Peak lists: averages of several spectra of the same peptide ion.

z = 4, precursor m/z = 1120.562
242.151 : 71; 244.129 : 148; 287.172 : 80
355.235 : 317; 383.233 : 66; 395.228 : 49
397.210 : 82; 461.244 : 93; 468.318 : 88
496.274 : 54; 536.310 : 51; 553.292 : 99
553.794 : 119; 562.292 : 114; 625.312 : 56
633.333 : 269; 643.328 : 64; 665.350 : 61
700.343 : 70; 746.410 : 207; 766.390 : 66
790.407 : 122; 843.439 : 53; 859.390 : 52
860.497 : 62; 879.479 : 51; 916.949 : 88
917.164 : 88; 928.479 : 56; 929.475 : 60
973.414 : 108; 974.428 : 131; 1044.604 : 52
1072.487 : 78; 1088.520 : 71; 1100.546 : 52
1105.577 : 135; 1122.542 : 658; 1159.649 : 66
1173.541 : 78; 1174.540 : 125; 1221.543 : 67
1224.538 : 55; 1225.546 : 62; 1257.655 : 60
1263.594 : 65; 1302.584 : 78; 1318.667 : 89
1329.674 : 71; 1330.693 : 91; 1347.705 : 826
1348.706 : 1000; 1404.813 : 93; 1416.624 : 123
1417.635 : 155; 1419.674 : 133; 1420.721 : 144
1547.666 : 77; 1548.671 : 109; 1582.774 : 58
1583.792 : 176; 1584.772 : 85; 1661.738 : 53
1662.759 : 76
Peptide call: EIIFDHIN(+0.98)KVDLQN(+0.98)RPFRLTGDSGEYTC(+57.02)DALIIATGASAR [0.60] or other [0.40]
Ions assigned: y(5) at 461.244, y(6) at 562.292, y(7) at 633.333, y(8) at 746.410, y(13) at 1318.667, b(12)-H2O at 1420.721, y(15) at 1582.774

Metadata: Organism of origin: Escherichia coli. The spectra were recorded with HCD fragmentation.